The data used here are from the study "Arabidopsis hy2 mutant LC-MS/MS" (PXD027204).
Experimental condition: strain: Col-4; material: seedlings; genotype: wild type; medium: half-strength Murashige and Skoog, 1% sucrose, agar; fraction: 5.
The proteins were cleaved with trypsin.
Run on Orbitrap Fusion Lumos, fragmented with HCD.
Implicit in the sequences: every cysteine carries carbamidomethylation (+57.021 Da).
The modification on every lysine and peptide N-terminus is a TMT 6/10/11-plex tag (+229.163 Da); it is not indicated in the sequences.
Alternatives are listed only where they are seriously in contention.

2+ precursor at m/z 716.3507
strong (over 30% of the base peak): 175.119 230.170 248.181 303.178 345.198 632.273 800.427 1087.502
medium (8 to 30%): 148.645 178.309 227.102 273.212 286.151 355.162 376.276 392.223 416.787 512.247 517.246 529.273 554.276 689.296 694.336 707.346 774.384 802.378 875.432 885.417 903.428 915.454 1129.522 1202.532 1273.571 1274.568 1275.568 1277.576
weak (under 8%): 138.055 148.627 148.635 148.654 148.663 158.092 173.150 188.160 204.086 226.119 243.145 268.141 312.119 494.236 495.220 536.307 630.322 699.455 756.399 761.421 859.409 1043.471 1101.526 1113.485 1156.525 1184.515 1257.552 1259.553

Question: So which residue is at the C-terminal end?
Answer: Arginine (R)

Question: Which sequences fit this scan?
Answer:
1. N(deam)GDDGLTPEQR (99%)

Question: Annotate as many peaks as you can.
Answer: 345.20 = b1; 800.43 = y7; 1087.50 = y10; 303.18 = y2; 230.17 = intact tag; 632.27 = b4; 175.12 = y1; 915.45 = y8; 512.25 = y4-NH3; 802.38 = b6; 903.43 = b7; 529.27 = y4; 517.25 = b3; 885.42 = b7-H2O; 689.30 = b5; 774.38 = a6; 286.15 = y2-NH3; 1129.52 = b9; 707.35 = parent-H2O 2+; 227.10 = internal PE; 355.16 = internal PEQ; 875.43 = a7; 630.32 = y5; 1101.53 = a9; 158.09 = y1-NH3

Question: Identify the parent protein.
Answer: Small EDRK-rich factor-like N-terminal domain-containing protein (AN1_LOCUS17976, A0A654FNX9), residues 32 to 42 (shared; other genes: 4).

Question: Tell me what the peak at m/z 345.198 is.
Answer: That peak, m/z 345.198, is b1: the first residue (N), charge 1+.

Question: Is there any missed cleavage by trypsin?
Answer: No missed cleavages.

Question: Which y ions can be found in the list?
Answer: y1, y2, y4, y5, y7, y8 and y10.